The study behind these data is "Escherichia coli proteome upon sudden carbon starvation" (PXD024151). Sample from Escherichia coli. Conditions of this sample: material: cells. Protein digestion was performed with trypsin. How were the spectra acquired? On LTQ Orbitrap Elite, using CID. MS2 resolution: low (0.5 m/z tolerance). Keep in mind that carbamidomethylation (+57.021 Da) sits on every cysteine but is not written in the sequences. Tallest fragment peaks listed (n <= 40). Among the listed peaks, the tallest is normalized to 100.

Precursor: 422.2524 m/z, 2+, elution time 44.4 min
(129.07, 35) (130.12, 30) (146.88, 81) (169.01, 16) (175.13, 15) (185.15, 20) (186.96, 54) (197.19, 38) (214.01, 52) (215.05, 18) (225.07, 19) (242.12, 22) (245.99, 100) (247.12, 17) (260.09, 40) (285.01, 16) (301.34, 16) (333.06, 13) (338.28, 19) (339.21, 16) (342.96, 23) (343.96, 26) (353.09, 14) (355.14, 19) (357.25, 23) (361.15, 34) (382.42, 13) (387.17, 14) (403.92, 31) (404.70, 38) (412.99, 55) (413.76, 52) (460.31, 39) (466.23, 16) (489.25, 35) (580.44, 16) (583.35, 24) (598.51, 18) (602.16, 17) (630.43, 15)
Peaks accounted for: {"245.99": "y2 +VK", "361.15": "y3 +D", "489.25": "y4 +Q", "602.16": "y5 +L", "242.12": "b2 +QI", "355.14": "b3 +L", "129.07": "y1-H2O", "225.07": "b2-NH3", "466.23": "b4-NH3", "214.01": "a2", "412.99": "precursor-H2O^2+"}
Likeliest peptide: QILQDVK
Match probability: 0.99
Mods: none | Molecular formula: C37H66N10O12 | Mass error: +4.8 ppm | Explained intensity: 35% | Cleavages seen: 4 of 6 | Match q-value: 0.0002 | Protein: Thioesterase 1/protease 1/lysophospholipase L1 (tesA, P0ADA1) | Position in protein: 116-122 | Measured neutral mass: 842.490 Da